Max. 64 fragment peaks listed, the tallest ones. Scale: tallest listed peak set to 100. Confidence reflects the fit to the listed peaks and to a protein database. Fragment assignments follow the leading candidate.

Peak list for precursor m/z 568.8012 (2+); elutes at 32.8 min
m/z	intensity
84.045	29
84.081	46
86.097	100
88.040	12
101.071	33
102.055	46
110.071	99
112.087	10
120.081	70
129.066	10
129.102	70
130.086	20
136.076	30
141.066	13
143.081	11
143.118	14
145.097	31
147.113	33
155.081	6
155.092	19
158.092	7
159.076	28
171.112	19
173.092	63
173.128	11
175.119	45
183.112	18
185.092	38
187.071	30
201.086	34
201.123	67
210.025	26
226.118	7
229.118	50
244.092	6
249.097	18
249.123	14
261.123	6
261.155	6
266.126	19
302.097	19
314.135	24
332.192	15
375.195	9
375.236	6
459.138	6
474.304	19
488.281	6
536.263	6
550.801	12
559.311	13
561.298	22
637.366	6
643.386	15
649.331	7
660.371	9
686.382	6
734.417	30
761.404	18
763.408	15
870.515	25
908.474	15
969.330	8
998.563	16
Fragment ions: 147.113: y(1) +K | 332.192: y(3) +GQ | 561.298: y(5) +TQ | 660.371: y(6) +V | 229.118: b(2) +VE | 129.102: y(1)-H2O | 130.086: y(1)-NH3 | 201.123: a(2) | 84.045: Imm-E-H2O | 84.081: Imm-K-NH3 | 101.071: Imm-Q | 102.055: Imm-E | 120.081: Imm-F
Possible identities:
  VEFTVTQGQK 99%
Modified residues: none; Elemental formula: C50H81N13O17; Theoretical neutral mass: 1135.5873 Da; Precursor error: +0.4 ppm; Measured neutral mass: 1135.588 Da; Stretches of unproven order: V1-E2, F3-T4, T6-Q7, G8-Q9

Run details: The digest was prepared with trypsin. Spectrometer: Q Exactive.